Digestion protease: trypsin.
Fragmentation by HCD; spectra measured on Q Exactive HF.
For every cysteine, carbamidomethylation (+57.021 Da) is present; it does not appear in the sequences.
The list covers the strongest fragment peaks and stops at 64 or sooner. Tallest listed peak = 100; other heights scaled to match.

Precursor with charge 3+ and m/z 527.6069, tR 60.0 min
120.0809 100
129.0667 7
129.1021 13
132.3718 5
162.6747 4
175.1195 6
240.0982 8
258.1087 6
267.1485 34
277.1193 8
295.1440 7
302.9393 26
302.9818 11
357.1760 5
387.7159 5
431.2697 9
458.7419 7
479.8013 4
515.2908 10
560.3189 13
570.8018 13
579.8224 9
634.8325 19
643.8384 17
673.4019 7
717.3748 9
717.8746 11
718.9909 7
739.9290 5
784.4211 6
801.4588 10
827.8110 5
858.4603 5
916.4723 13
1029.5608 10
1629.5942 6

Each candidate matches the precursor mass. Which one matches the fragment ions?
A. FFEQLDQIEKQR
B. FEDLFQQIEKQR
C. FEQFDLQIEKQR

Candidate A: FFEQLDQIEKQR. b and y ions that find a matching peak: 12 for A, 7 for B and 9 for C.

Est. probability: 99%
What each peak is: 120.0809 is imm. F; 175.1195 is y1; 240.0982 is internal EQ-H2O; 258.1087 is internal EQ; 267.1485 is a2; 277.1193 is internal FE; 295.1440 is b2; 357.1760 is internal QLD; 431.2697 is y3; 458.7419 is y7(2+); 515.2908 is y8(2+); 560.3189 is y4; 570.8018 is y9-NH3(2+); 634.8325 is y10-H2O(2+); 643.8384 is y10(2+); 673.4019 is y5; 717.3748 is y11(2+); 717.8746 is y11(2+) iso1; 784.4211 is y6-NH3; 801.4588 is y6; 916.4723 is y7; 1029.5608 is y8